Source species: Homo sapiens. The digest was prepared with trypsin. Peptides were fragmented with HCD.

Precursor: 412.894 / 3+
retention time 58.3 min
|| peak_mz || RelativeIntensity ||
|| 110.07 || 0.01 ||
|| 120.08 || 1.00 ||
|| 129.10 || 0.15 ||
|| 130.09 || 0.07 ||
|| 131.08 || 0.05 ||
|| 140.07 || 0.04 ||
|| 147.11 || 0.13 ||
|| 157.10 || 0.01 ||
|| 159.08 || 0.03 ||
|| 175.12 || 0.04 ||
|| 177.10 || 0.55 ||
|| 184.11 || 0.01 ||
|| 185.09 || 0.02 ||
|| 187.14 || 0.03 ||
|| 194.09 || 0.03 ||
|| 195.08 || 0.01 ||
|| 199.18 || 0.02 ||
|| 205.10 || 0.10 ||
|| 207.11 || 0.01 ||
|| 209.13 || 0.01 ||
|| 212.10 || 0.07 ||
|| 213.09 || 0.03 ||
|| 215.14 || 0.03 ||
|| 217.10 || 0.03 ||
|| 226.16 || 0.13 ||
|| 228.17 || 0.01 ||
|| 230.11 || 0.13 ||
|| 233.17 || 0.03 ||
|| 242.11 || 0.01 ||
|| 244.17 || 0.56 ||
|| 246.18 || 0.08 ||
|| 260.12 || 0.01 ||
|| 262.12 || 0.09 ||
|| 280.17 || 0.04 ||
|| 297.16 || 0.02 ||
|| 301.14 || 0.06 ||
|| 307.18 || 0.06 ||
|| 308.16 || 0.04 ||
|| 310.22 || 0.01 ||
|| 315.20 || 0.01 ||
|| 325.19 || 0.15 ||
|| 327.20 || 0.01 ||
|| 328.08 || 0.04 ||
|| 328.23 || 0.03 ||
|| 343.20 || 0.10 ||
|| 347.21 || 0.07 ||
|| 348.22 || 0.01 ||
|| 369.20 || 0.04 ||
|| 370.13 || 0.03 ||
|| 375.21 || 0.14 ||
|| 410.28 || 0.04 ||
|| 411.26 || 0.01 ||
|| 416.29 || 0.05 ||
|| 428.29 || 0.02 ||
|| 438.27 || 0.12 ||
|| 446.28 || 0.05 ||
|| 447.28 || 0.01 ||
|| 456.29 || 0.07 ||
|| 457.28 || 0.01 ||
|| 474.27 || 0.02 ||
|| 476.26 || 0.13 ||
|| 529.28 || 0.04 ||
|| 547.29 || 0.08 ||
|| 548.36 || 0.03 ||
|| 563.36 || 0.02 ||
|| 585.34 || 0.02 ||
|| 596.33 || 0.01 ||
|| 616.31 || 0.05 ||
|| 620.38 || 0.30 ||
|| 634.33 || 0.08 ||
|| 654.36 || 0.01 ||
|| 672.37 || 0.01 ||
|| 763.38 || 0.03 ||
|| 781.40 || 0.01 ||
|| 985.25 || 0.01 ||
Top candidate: QTLLFSATMPK
Confidence: 99%
Mods: none; Chemical formula: C56H93N13O16S; Share of listed intensity explained: 63%; Protein: Probable ATP-dependent RNA helicase DDX41 (DDX41, Q9UJV9); Residues: 370-380; Species: Homo sapiens; Stretches of unproven order: Q1-T2
Peak labels: y1 (147.11), y2 (244.17), y3 (375.21), y4 (476.26), y5 (547.29), y6 (634.33), y7 (781.40), b2 (230.11), b3 (343.20), b4 (456.29), y1-18 (129.10), y1-17 (130.09), y2-18 (226.16), y5-18 (529.28), y6-18 (616.31), y7-18 (763.38), b2-18 (212.10), b2-17 (213.09), b3-18 (325.19), b4-18 (438.27), b5-18 (585.34), b6-18 (672.37), a3 (315.20), a4 (428.29), internal-SA-28 (131.08), internal-SA (159.08), internal-TL-28 (187.14), internal-TL (215.14), internal-SAT-18 (242.11), internal-SAT (260.12), internal-TLL-18 (310.22), internal-TLL (328.23), immonium F (120.08)